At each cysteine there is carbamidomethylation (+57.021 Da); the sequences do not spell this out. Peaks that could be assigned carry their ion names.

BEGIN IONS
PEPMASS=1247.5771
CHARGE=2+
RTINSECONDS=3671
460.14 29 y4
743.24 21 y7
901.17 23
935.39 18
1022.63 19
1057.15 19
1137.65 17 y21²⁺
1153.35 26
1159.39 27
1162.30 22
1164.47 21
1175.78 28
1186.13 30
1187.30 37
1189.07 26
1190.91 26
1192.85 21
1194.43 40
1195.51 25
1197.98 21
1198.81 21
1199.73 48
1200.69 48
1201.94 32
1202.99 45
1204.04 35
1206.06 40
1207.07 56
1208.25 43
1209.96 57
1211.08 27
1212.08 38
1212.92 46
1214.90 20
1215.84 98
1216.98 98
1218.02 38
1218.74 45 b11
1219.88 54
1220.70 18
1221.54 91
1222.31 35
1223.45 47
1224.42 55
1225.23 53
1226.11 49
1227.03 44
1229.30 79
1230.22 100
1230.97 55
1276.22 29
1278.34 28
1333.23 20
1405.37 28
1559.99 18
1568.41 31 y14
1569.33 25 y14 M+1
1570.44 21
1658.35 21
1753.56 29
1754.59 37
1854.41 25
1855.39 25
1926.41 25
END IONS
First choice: YGYNAATGQYEDLM(ox)SAGIIDPTK
Confidence: 0.90
Elemental formula: C109H164N26O39S
Precursor error: +1.1 ppm
Share of listed intensity explained: 7%
Measured neutral mass: 2493.140 Da

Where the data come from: Digest: trypsin. Note that fragmentation was by CID. Low-resolution MS/MS; allow 0.5 m/z on fragment masses.